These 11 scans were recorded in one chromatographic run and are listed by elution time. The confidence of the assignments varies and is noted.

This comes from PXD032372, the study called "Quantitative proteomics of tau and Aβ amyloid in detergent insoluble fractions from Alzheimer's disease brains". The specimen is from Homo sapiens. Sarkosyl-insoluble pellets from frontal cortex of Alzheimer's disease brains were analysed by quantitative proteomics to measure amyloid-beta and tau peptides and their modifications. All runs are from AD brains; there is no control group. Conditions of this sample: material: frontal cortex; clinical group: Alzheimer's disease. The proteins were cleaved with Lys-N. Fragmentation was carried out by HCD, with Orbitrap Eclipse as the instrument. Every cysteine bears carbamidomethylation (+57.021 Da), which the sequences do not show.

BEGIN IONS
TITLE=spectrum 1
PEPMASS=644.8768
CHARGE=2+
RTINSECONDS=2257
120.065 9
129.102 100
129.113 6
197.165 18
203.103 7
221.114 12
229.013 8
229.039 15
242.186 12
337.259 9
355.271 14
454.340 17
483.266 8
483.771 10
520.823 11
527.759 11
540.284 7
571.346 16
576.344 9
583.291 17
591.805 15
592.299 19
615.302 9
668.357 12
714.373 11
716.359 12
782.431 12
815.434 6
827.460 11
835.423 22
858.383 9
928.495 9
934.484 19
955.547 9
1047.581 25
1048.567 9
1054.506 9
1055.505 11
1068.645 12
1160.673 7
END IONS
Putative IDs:
  KLLVGNKSDLTT 99%
Mods: none
Monoisotopic mass: 1287.7398 Da
Bond coverage: 7 of 11
Observed mass: 1287.739 Da
Peak annotations:
120.065: y_1
203.103: y_2-H2O
221.114: y_2
242.186: b_2
337.259: b_3-H2O
355.271: b_3
454.340: b_4
576.344: b_11-H2O^2+
835.423: y_8
934.484: y_9
955.547: b_9
1047.581: y_10
1068.645: b_10
1160.673: y_11

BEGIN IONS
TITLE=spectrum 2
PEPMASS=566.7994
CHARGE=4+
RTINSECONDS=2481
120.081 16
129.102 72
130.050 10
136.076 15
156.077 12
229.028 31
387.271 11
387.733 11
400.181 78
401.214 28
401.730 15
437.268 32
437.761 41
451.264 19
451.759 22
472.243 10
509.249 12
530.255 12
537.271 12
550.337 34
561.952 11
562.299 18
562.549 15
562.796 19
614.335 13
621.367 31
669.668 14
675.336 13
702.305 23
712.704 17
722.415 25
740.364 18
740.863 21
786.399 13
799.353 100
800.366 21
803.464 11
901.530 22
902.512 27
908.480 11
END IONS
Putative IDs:
  KLDNTKFRSHEGETAYIRV 90%
Mods: none
Monoisotopic mass: 2263.1709 Da
Bond coverage: 7 of 18
Observed mass: 2263.168 Da
Peak annotations:
120.081: F immonium
136.076: Y immonium
387.271: y_3
550.337: y_4
562.299: precursor-H2O^4+
562.549: precursor-NH3^4+
562.796: precursor-NH3^4+ iso1
614.335: b_10^2+
621.367: y_5
712.704: y_18^3+
722.415: y_6
908.480: y_8

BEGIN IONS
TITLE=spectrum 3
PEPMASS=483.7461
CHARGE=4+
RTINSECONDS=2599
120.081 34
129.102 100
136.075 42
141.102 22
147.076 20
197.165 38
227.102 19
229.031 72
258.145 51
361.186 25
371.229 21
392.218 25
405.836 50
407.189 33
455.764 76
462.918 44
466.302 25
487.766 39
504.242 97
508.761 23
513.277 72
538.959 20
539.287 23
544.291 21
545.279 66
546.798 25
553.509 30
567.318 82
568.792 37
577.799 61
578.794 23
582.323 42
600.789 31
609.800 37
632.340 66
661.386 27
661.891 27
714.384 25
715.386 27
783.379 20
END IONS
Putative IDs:
  KYDPPLEDGAM[Oxidation]PSARLR 90%
Mods: oxidation on M11
Monoisotopic mass: 1930.9571 Da
Bond coverage: 5 of 16
Observed mass: 1930.955 Da
Peak annotations:
136.075: Y immonium
407.189: b_3
455.764: y_9-CH4SO^2+
487.766: y_9^2+
504.242: b_4
513.277: y_10-CH4SO^2+
545.279: y_10^2+
577.799: y_11-CH4SO^2+
600.789: y_11-H2O^2+
609.800: y_11^2+
714.384: b_6

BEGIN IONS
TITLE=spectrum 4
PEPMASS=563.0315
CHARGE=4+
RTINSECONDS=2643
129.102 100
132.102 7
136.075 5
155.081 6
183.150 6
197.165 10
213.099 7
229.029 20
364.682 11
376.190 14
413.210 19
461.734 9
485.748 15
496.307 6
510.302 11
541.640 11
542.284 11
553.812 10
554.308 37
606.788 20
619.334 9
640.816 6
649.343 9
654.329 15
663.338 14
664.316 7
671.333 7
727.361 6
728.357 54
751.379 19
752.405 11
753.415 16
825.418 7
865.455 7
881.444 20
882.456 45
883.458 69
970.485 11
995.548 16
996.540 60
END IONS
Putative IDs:
  KQGGRCSPVPGLSSSPSGSPLHG 60%
Observed mass: 2248.097 Da
Peak annotations:
213.099: y_2
376.190: y_8^2+
485.748: b_9^2+
619.334: b_12^2+
654.329: y_7
751.379: y_8
970.485: b_9

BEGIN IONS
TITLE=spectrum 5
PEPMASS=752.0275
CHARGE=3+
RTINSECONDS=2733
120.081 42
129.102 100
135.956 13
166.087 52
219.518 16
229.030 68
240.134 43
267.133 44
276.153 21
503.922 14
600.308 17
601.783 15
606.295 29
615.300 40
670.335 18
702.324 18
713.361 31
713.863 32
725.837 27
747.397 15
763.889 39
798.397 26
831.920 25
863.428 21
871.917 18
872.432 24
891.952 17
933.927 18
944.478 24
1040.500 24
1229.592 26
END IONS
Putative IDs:
  KEPSKSAESPTSPVTSETGSTF 90%
Mods: none
Monoisotopic mass: 2253.0649 Da
Bond coverage: 7 of 21
Observed mass: 2253.061 Da
Peak annotations:
120.081: F immonium
166.087: y_1
240.134: b_2-H2O
267.133: y_2
606.295: b_12-H2O^2+
615.300: b_12^2+
713.361: b_14^2+
713.863: b_14^2+ iso1
763.889: b_15^2+
798.397: b_16-H2O^2+
863.428: b_17-NH3^2+
871.917: b_17^2+
944.478: b_9
1229.592: b_12

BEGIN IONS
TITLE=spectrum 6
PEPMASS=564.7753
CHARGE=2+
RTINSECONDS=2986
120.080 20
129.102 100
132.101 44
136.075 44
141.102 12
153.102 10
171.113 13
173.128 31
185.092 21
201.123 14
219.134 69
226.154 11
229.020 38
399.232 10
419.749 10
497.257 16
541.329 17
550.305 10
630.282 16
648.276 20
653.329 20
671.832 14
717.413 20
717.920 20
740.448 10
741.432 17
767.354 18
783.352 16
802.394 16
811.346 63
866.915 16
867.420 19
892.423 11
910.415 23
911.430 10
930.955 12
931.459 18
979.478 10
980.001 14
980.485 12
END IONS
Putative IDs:
  KESDTSYVSL 90%
Mods: none
Monoisotopic mass: 1127.5346 Da
Bond coverage: 4 of 9
Observed mass: 1127.536 Da
Peak annotations:
132.101: y_1
136.075: Y immonium
201.123: y_2-H2O
219.134: y_2
648.276: b_6
783.352: a_7
811.346: b_7
910.415: b_8

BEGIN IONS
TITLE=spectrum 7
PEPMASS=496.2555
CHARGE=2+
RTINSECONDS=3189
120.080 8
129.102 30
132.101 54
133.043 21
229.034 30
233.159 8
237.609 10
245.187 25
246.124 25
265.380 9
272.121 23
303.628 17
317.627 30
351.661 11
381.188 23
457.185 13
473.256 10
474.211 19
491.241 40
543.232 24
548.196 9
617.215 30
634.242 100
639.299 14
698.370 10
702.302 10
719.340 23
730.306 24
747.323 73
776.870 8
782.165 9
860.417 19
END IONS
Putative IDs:
  KACNCLLL 99%
Mods: only the fixed ones
Monoisotopic mass: 990.4991 Da
Bond coverage: 4 of 7
Observed mass: 990.496 Da
Peak annotations:
132.101: y_1
133.043: C(cam) immonium
237.609: b_4^2+
245.187: y_2
317.627: b_5^2+
457.185: b_4-NH3
474.211: b_4
548.196: internal CNCL
617.215: b_5-NH3
634.242: b_5
730.306: b_6-NH3
747.323: b_6
860.417: b_7

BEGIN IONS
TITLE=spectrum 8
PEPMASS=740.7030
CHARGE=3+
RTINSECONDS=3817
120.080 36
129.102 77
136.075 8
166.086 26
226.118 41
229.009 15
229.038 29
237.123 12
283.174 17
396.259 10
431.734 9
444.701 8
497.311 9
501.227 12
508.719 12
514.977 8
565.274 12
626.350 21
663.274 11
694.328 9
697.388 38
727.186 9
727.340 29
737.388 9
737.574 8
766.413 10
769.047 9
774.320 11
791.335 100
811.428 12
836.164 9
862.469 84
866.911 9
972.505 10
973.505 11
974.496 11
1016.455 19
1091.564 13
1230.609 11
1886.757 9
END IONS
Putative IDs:
  KM[Oxidation]ADSGGQPQLTQPGKLTEAF 90%
Mods: oxidation on M2
Monoisotopic mass: 2219.0892 Da
Bond coverage: 8 of 20
Observed mass: 2219.087 Da
Peak annotations:
120.080: F immonium
166.086: y_1
226.118: internal QP
237.123: y_2
283.174: b_3-CH4SO
396.259: internal PGKL
431.734: y_8^2+
444.701: b_9^2+
497.311: internal PGKLT
508.719: b_10^2+
565.274: b_11^2+
626.350: internal PGKLTE
663.274: b_7
727.340: b_8-CH4SO
774.320: b_8-NH3
791.335: b_8
862.469: y_8
972.505: y_9-H2O
973.505: y_9-NH3
1016.455: b_10
1091.564: y_10

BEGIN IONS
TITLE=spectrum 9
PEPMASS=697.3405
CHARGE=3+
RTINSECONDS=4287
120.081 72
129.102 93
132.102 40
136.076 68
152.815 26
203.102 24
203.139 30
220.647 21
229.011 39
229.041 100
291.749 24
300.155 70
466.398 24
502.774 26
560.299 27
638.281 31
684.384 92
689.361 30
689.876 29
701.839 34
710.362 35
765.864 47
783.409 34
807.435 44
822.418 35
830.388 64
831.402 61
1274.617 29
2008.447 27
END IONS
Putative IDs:
  KEMAEERAESLQQEVEAL 90%
Mods: none
Monoisotopic mass: 2088.9997 Da
Bond coverage: 6 of 17
Observed mass: 2089.000 Da
Peak annotations:
132.102: y_1
203.139: y_2
300.155: internal VEA
560.299: y_5
701.839: b_12^2+
765.864: b_13^2+
830.388: b_14^2+
1274.617: b_11

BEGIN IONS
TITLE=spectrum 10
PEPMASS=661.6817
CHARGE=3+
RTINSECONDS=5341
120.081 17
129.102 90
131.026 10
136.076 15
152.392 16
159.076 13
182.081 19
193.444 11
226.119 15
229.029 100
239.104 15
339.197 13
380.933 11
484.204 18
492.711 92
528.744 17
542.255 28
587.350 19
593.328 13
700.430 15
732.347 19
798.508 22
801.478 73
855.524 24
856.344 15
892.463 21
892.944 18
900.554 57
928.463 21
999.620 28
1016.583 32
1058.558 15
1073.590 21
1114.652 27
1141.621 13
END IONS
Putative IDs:
  KATDCVGHDVVTLLRDAI 90%
Mods: only the fixed ones
Monoisotopic mass: 1982.0255 Da
Bond coverage: 8 of 17
Observed mass: 1982.023 Da
Peak annotations:
484.204: b_9-NH3^2+
492.711: b_9^2+
542.255: b_10^2+
587.350: y_5
700.430: y_6
732.347: b_7
801.478: y_7
892.463: y_16^2+
900.554: y_8
999.620: y_9
1114.652: y_10

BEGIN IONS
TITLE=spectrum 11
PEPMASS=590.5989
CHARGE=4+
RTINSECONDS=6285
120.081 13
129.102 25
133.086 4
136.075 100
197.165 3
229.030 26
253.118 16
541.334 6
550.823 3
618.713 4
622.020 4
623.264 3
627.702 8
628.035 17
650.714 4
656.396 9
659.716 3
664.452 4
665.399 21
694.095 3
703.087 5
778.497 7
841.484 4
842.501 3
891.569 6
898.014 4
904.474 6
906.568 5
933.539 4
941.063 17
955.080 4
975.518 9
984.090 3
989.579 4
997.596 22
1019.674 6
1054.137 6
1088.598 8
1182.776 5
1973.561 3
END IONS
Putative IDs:
  KAIDLFTDAIKLNPRLAILYA 90%
Mods: none
Monoisotopic mass: 2358.3675 Da
Bond coverage: 8 of 20
Observed mass: 2358.366 Da
Peak annotations:
120.081: F immonium
136.075: Y immonium
253.118: y_2
541.334: b_5
627.702: b_17^3+
628.035: b_17^3+ iso1
656.396: b_12-H2O^2+
664.452: internal PRLAIL
665.399: b_12^2+
703.087: b_19^3+
904.474: b_8
941.063: b_17^2+
975.518: b_9
997.596: b_18^2+
1054.137: b_19^2+
1088.598: b_10